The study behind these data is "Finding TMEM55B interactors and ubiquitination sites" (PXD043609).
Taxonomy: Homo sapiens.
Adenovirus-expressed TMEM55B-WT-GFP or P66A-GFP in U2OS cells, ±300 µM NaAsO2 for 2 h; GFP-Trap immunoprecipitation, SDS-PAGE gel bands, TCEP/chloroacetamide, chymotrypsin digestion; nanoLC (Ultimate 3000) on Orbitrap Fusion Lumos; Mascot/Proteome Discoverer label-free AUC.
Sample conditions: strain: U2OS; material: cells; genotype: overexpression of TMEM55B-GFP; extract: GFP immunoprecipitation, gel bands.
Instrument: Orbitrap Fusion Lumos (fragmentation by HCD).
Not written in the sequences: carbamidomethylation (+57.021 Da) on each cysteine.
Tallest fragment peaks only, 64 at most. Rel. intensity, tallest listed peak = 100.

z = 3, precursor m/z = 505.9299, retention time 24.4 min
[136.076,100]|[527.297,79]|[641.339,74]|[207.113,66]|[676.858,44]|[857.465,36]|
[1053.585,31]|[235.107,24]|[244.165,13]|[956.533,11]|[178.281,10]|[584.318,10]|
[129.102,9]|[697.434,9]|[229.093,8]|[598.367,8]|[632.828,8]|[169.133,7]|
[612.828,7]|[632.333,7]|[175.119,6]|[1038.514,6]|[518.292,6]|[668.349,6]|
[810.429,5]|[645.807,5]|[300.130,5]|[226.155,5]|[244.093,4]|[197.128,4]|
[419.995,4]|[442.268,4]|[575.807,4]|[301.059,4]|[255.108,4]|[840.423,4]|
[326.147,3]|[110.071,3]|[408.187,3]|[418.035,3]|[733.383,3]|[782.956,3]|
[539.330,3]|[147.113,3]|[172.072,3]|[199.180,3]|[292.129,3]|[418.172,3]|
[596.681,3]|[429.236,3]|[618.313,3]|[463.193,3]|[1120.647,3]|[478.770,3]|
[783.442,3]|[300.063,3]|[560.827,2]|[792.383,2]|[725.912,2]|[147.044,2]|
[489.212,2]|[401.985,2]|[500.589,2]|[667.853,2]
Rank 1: YAGGNPVCVRPTPK
Match confidence: secure
Modified residues: only the fixed ones | Theoretical neutral mass: 1514.7664 Da | Precursor error: +1.0 ppm | Explained intensity: 85% | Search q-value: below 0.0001 | Source protein: PCNA-associated factor (PCLAF, Q15004) | Taxon: Homo sapiens | Observed mass: 1514.768 Da | Residues the ladder does not order: P11-T12
Fragment matches:
[136.076,100] Y immonium|[527.297,79] y9 2+|[641.339,74] y12 2+|[207.113,66] a2|[676.858,44] y13 2+|[857.465,36] y7|
[1053.585,31] y9|[235.107,24] b2|[244.165,13] y2|[956.533,11] y8|[178.281,10] ?|[584.318,10] y10 2+|
[129.102,9] y1-H2O|[697.434,9] y6|[229.093,8] internal GGN|[598.367,8] y5|[632.828,8] y12-NH3 2+|[169.133,7] internal PV-CO|
[612.828,7] y11 2+|[632.333,7] y12-H2O 2+|[175.119,6] ?|[1038.514,6] ?|[518.292,6] y9-H2O 2+|[668.349,6] y13-NH3 2+|
[810.429,5] ?|[645.807,5] ?|[300.130,5] internal AGGN|[226.155,5] y2-H2O|[244.093,4] ?|[197.128,4] internal PV|
[419.995,4] ?|[442.268,4] y4|[575.807,4] y10-NH3 2+|[301.059,4] ?|[255.108,4] ?|[840.423,4] ?|
[326.147,3] internal GGNP|[110.071,3] ?|[408.187,3] ?|[418.035,3] ?|[733.383,3] ?|[782.956,3] ?|
[539.330,3] ?|[147.113,3] y1|[172.072,3] internal GN|[199.180,3] ?|[292.129,3] b3|[418.172,3] ?|
[596.681,3] ?|[429.236,3] y7 2+|[618.313,3] ?|[463.193,3] b5|[1120.647,3] ?|[478.770,3] y8 2+|
[783.442,3] ?|[300.063,3] ?|[560.827,2] ?|[792.383,2] ?|[725.912,2] ?|[147.044,2] ?|
[489.212,2] ?|[401.985,2] ?|[500.589,2] ?|[667.853,2] y13-H2O 2+